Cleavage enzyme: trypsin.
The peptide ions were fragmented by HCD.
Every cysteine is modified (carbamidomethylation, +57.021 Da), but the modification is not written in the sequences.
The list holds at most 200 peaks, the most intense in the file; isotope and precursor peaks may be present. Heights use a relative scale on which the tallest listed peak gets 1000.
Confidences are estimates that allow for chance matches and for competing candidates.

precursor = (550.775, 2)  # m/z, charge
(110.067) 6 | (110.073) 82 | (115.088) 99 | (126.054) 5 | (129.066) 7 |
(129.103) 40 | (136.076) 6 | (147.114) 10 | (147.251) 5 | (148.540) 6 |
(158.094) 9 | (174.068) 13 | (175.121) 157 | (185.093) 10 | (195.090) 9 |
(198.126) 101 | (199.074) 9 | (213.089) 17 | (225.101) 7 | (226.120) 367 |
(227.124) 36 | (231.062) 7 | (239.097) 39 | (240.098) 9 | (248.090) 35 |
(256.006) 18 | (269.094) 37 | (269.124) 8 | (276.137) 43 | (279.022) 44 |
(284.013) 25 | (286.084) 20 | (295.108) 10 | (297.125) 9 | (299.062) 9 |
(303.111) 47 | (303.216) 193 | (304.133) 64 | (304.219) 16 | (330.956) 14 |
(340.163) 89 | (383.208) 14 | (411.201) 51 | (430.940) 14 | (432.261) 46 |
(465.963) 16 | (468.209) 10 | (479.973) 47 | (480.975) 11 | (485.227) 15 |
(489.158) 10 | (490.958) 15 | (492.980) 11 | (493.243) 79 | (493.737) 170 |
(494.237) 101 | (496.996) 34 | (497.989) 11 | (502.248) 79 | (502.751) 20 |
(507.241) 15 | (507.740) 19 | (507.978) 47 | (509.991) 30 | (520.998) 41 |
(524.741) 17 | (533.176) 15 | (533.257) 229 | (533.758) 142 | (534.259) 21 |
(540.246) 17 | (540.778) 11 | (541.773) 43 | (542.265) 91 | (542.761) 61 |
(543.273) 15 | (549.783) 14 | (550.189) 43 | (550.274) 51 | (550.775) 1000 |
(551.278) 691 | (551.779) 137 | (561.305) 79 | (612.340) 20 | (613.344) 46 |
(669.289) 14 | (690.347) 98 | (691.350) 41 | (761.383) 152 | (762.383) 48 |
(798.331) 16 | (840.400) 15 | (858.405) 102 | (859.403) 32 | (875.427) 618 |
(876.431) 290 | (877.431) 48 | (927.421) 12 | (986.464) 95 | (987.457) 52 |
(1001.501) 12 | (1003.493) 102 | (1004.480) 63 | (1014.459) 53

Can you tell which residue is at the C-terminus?
R, arginine.

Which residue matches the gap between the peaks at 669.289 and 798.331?
The step is 129.042; glutamate (E) has residue mass 129.043 and matches it.

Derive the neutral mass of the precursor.
The neutral mass is 1099.535 Da, from (m/z − 1.00728) × 2.

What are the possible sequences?
PQNAEEEKR
Match confidence: 0.99
Lower-ranked matches: n/a

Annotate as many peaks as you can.
y1-NH3	158.094
y1	175.121
a2	198.126
b2	226.120
b2 isotope	227.124
y2	303.216
y2 isotope	304.219
b3	340.163
a4	383.208
b4	411.201
y3	432.261
y8-H2O++	493.243
y8-NH3++	493.737
y8-NH3++ isotope	494.237
y8++	502.248
y8++ isotope	502.751
b5	540.246
precursor-H2O++	541.773
precursor-NH3++	542.265
precursor++	550.775
precursor++ isotope	551.278
precursor++ 2nd isotope	551.779
y4	561.305
b6	669.289
y5	690.347
y5 isotope	691.350
y6	761.383
y6 isotope	762.383
b7	798.331
y7-NH3	858.405
y7-NH3 isotope	859.403
y7	875.427
y7 isotope	876.431
y7 2nd isotope	877.431
y8-NH3	986.464
y8	1003.493

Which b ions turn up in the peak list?
b2, b3, b4, b5, b6 and b7.

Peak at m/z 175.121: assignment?
m/z 175.121: y1, the last residue (R), charge 1+.

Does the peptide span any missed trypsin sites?
Missed cleavages: 1; C-terminal to K8.

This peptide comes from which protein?
Zinc transporter SLC39A7 (SLC39A7, Q92504), residues 303 to 311.